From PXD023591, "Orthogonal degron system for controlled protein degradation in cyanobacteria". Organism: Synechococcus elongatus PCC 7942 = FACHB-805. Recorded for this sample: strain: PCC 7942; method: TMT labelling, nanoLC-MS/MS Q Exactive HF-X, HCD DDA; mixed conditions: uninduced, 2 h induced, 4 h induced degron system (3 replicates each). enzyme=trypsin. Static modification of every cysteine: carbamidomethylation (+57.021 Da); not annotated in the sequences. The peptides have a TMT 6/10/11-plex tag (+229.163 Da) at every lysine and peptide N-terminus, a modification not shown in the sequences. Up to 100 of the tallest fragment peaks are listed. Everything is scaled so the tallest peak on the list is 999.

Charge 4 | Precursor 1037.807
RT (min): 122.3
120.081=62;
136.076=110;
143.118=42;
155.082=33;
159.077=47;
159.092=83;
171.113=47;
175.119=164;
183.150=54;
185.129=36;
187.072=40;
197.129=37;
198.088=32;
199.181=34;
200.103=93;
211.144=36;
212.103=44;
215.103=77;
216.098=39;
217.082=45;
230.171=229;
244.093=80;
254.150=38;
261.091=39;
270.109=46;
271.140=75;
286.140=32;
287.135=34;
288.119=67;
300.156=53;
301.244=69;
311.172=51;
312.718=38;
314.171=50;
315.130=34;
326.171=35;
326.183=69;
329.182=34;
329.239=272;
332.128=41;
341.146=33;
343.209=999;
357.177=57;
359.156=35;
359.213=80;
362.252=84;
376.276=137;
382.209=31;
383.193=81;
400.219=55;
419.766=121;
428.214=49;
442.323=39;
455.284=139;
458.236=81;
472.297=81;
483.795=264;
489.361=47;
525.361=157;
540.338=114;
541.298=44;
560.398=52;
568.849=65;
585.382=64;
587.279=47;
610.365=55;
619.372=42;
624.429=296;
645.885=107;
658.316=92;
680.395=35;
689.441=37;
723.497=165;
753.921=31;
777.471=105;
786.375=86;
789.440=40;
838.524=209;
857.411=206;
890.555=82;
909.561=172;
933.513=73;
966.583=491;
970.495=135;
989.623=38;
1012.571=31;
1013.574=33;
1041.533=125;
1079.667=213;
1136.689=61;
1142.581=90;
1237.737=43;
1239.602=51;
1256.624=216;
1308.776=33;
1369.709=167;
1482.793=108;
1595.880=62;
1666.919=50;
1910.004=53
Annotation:
mz,ion
175.119,y1
343.209,y3
458.236,y4
587.279,y5
658.316,y6
786.375,y7
857.411,y8
970.495,y9
1041.533,y10
1142.581,y11
1256.624,y12
1369.709,y13
1482.793,y14
1910.004,y19
329.239,b1
525.361,b3
624.429,b4
723.497,b5
838.524,b6
909.561,b7
966.583,b8
1079.667,b9
1136.689,b10
1237.737,b11
1308.776,b12
1595.880,b15
1666.919,b16
326.183,y3-NH3
1239.602,y12-NH3
789.440,y15-H2O++
301.244,a1
143.118,internal-GI-CO
159.077,internal-GT
171.113,internal-GI
185.129,internal-AL
187.072,internal-DA
197.129,internal-PV
198.088,internal-NT-H2O
200.103,internal-AQ
215.103,internal-VD
216.098,internal-NT
217.082,internal-SE
244.093,internal-DAG
261.091,internal-ME
270.109,internal-ASE-H2O
271.140,internal-AAQ
286.140,internal-VDA
287.135,internal-NTA
288.119,internal-ASE
300.156,internal-ELG
311.172,internal-INT-H2O
314.171,internal-VVD
315.130,internal-GADA
329.182,internal-INT
332.128,internal-AME
357.177,internal-DAGI
359.156,internal-ASEA
400.219,internal-INTA
230.171,cleaved tag
First choice: VPVVVDAGIGTASEAAQAMELGADALLINTAIAQAEDPAR (confident)
Modifications: only the fixed ones
Formula: C176[13C]4H300N47[15N]O61S
Calculated monoisotopic mass: 4147.1674 Da
Cleavages seen: 27 of 39
Neutral mass: 4147.199 Da
Order not shown by the fragments: P2-V3, S13-A15, Q17-L21, G22-L26, P38-A39